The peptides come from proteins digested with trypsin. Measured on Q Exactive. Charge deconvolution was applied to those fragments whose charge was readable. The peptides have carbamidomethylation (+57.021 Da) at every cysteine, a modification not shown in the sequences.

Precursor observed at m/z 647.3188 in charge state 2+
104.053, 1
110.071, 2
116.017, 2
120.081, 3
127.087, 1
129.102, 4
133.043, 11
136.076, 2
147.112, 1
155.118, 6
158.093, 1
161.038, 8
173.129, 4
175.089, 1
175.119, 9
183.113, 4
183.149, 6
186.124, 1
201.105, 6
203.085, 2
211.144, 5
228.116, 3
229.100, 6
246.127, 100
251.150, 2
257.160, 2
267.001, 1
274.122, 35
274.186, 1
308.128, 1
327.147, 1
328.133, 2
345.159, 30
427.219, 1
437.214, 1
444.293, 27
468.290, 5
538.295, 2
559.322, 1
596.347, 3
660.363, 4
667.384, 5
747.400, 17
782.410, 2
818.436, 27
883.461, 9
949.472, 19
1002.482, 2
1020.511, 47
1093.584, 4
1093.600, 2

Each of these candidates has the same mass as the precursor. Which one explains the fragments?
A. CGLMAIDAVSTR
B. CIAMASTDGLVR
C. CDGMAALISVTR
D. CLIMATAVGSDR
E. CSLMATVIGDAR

Which one? B, CIAMASTDGLVR.

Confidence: almost certain
What each peak is:
Imm-M: 104.053
a1: 133.043
y1-NH3: 158.093
AM-CO internal: 175.089
y1: 175.119
AM internal: 203.085
a2: 246.127
y2-NH3: 257.160
b2: 274.122
y2: 274.186
b3-H2O: 327.147
b3: 345.159
y4: 444.293
y5: 559.322
y6: 660.363
y7: 747.400
y8: 818.436
y9: 949.472
y10: 1020.511